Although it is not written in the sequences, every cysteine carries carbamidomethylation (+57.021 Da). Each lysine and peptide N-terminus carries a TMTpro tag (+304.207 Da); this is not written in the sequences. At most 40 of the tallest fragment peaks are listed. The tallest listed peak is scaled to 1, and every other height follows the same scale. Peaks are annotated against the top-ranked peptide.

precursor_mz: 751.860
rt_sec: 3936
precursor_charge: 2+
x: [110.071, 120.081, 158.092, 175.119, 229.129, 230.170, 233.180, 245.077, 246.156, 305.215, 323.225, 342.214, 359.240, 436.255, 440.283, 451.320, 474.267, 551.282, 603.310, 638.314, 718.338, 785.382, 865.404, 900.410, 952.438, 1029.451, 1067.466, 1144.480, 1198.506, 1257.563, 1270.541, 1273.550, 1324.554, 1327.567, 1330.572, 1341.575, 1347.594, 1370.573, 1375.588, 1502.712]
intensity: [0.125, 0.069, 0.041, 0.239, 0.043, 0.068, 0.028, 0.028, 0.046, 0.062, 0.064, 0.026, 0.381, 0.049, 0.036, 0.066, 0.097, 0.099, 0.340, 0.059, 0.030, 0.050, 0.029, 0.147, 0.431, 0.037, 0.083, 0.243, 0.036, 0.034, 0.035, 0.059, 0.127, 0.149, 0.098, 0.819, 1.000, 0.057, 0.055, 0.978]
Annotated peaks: y1 +R at 175.119, y2 +A at 246.156, y3 +L at 359.240, y4 +D at 474.267, y5 +E at 603.310, y6 +D at 718.338, y7 +F at 865.404, y8 +S at 952.438, y9 +D at 1067.466, b1 +M at 436.255, b2 +D at 551.282, b3 +S at 638.314, b4 +F at 785.382, b5 +D at 900.410, b6 +E at 1029.451, b7 +D at 1144.480, b8 +L at 1257.563, y1-NH3 at 158.092, y2-NH3 at 229.129, y3-NH3 at 342.214, precursor at 1502.712, immonium F at 120.081, tag ion at 305.215
Shortlist:
- MDSFDEDLAR, near certain, 99%
Elemental formula: C57[13C]7H100N14[15N]2O23S
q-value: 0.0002
Precursor neutral mass: 1501.705 Da
Order not fixed by the main ion series: none

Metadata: The sample under study is from Rattus norvegicus. The protein sample was treated with trypsin for digestion. MS/MS acquired on Q Exactive HF.